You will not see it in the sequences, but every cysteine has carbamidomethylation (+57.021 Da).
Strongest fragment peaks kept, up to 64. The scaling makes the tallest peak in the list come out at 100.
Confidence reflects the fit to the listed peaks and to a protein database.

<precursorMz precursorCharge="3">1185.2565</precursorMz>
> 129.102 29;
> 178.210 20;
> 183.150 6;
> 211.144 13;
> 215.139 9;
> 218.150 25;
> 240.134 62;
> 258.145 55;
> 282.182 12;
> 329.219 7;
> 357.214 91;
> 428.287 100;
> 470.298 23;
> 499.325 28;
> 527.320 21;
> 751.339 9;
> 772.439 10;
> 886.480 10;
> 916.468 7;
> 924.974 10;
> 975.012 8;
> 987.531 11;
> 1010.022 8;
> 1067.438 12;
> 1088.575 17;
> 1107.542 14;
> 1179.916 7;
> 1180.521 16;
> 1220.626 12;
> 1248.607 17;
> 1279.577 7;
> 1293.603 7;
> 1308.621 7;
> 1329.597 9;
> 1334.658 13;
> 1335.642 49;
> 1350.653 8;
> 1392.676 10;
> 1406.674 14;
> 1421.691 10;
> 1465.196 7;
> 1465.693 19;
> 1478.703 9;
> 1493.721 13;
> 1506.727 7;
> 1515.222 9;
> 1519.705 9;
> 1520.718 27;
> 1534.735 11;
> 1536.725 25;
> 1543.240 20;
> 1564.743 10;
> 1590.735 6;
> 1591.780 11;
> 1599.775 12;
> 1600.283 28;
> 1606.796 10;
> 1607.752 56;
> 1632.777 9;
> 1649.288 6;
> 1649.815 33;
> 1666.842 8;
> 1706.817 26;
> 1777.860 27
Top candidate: [Acetyl]-TIVLGVNDHDINSDLKAVSNASCTTNCLAPLAK
Reliability: 0.98
Mods: acetylation on the N-terminus | Theoretical neutral mass: 3552.7552 Da | Intensity explained: 69% | Backbone bonds with an ion: 19 of 32 | Neutral mass: 3552.748 Da | Residues whose order the peaks leave open: T1-V3, G5-V6, N7-D8, H9-D14, L15-K16, C27-L28, P30-L31, A32-K33
Peak annotations: y1-H2O = 129.102; PL-CO internal = 183.150; PL internal = 211.144; y2 = 218.150; AVS-H2O internal = 240.134; AVS internal = 258.145; LAP internal = 282.182; DLK internal = 357.214; y4 = 428.287; y5 = 499.325; y7 = 772.439; y8 = 886.480; y9 = 987.531; y19^2+ = 1010.022; y10 = 1088.575; y11 = 1248.607; b25^2+ = 1334.658; y12 = 1335.642; y25^2+ = 1350.653; y13 = 1406.674; y27^2+ = 1465.196; y27^2+ isotope = 1465.693; b28-NH3^2+ = 1519.705; y14 = 1520.718; y29-NH3^2+ = 1534.735; y29^2+ = 1543.240; y15-NH3 = 1590.735; y30^2+ = 1599.775; y30^2+ isotope = 1600.283; y15 = 1607.752; y16 = 1706.817; y17 = 1777.860

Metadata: Sample from Borreliella burgdorferi. Sample details: run type: fraction series; strain: B31-5A4; extract: total proteome, high pH reversed-phase fractionation; fraction: fraction 7.